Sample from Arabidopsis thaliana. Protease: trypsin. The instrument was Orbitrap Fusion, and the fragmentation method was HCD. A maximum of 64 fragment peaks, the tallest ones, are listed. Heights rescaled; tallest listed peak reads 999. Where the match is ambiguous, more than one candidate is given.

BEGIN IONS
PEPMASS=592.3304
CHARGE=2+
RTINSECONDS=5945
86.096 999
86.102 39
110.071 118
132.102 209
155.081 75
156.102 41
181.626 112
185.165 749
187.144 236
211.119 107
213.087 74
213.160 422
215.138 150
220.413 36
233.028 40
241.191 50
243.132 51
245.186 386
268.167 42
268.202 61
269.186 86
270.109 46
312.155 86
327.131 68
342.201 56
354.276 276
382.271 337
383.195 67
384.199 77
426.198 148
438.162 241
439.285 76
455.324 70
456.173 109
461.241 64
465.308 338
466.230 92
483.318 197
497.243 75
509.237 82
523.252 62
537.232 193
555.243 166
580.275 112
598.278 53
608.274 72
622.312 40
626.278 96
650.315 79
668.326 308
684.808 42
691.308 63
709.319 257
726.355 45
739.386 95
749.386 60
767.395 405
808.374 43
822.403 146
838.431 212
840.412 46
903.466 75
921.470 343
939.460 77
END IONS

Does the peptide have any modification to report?
None to report.

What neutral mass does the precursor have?
The calculation (m/z − 1.00728) × 2 returns 1182.646 Da.

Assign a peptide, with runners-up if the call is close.
VIEGGPDVATIL
Confidence in the match: 99%

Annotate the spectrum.
imm. L/I at 86.096, y1 at 132.102, GP internal at 155.081, a2 at 185.165, TI-CO internal at 187.144, PD internal at 213.087, b2 at 213.160, TI internal at 215.138, IE internal at 243.132, y2 at 245.186, GPD internal at 270.109, PDV internal at 312.155, GGPD internal at 327.131, b3 at 342.201, PDVA internal at 383.195, b7-H2O at 650.315, b7 at 668.326, b8-H2O at 749.386, b8 at 767.395, b9 at 838.431, b10-H2O at 921.470